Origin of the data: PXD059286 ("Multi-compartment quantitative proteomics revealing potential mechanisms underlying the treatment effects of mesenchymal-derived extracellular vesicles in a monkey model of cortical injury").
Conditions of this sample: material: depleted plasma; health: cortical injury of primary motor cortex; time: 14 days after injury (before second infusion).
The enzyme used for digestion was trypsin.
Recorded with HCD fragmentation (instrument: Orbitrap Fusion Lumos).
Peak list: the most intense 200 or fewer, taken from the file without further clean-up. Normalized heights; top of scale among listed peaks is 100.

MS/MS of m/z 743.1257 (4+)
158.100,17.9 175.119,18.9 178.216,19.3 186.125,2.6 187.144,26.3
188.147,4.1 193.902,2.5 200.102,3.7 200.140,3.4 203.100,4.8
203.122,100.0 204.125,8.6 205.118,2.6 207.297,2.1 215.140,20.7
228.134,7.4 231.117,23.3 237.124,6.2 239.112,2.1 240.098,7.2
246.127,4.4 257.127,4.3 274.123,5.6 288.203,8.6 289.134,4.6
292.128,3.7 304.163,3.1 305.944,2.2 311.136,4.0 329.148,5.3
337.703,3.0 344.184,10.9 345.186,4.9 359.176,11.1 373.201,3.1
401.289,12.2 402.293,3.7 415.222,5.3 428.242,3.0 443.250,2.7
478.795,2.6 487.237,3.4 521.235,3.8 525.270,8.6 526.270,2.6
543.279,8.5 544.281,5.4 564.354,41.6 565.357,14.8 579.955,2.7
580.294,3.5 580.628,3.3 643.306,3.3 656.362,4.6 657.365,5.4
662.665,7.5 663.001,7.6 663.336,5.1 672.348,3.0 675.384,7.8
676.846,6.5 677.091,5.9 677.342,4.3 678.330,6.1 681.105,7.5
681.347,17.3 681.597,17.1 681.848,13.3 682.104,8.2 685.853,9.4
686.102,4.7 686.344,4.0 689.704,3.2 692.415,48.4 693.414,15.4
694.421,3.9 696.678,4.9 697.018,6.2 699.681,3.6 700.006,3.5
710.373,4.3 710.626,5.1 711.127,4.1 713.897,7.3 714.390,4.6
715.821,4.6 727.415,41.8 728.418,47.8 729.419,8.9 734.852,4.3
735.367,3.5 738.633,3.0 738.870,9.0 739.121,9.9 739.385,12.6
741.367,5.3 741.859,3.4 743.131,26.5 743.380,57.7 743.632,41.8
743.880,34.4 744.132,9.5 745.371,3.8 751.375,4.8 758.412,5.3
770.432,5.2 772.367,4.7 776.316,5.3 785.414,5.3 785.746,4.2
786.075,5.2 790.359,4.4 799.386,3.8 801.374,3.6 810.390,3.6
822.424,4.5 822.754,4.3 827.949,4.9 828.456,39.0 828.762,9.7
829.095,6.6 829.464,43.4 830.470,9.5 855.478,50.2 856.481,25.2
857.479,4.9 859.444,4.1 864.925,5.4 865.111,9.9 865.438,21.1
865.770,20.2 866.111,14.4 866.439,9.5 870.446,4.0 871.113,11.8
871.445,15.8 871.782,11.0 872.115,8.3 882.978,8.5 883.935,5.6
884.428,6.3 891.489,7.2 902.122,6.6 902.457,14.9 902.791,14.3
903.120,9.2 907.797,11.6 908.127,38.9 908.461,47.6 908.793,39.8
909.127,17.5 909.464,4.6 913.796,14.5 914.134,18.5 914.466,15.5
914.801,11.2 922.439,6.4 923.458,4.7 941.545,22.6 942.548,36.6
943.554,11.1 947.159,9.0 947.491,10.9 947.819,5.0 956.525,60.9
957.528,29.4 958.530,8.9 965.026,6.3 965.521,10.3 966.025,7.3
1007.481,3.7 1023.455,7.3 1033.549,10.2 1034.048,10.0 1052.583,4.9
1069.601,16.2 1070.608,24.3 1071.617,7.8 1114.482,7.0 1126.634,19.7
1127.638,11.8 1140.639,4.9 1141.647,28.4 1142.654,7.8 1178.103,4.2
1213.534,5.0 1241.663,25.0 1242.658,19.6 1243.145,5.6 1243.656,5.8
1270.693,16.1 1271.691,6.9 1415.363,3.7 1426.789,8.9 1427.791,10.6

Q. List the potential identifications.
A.
#1 MVQQEC[Carbamidomethyl]KHFQNLGKDGLTYQYLIR, probability 99%

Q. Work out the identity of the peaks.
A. y1 = 175.12, internal GK = 186.13, internal LT-CO = 187.14, internal LT-CO iso1 = 188.15, internal VQ-CO = 200.14, a2 = 203.12, a2 iso1 = 204.13, internal LT = 215.14, internal VQ = 228.13, b2 = 231.12, internal QQ = 257.13, y2 = 288.20, internal C[Carbamidomethyl]K = 289.13, internal YQ = 292.13, b3 = 359.18, y3 = 401.29, y3 iso1 = 402.29, y6++ = 428.24, b4 = 487.24, b8++ = 521.24, y4 = 564.35, y4 iso1 = 565.36, y5-NH3 = 675.38, y5 = 692.42, y5 iso1 = 693.41, y5 iso2 = 694.42, y23++++ = 710.37, y23++++ iso1 = 710.63, y12++ = 713.90, b11++ = 715.82, prec-H2O++++ = 738.63, prec-NH3++++ = 738.87, prec-NH3++++ iso1 = 739.12, prec++++ = 743.13, prec++++ iso1 = 743.38, prec++++ iso2 = 743.63, prec++++ iso3 = 743.88, y13++ = 770.43, b12++ = 772.37, b6 = 776.32, y19+++ = 785.41, y19+++ iso1 = 785.75, y19+++ iso2 = 786.08, y6 = 855.48, y6 iso1 = 856.48, y6 iso2 = 857.48, b14++ = 864.93, y21+++ = 871.11, y21+++ iso1 = 871.45, y21+++ iso2 = 871.78, y21+++ iso3 = 872.12, y15-NH3++ = 882.98, y15++ = 891.49, y22+++ = 913.80, y22+++ iso1 = 914.13, y22+++ iso2 = 914.47, y22+++ iso3 = 914.80, b15++ = 922.44, y7 = 956.53, y7 iso1 = 957.53, y7 iso2 = 958.53, y16++ = 965.03, y16++ iso1 = 965.52, y16++ iso2 = 966.03, b17++ = 1007.48, b8-H2O = 1023.46, y17++ = 1033.55, y17++ iso1 = 1034.05, y8-NH3 = 1052.58, y8 = 1069.60, y9 = 1126.63, y9 iso1 = 1127.64, y10 = 1241.66, y10 iso1 = 1242.66, y10 iso2 = 1243.66, y12 = 1426.79, y12 iso1 = 1427.79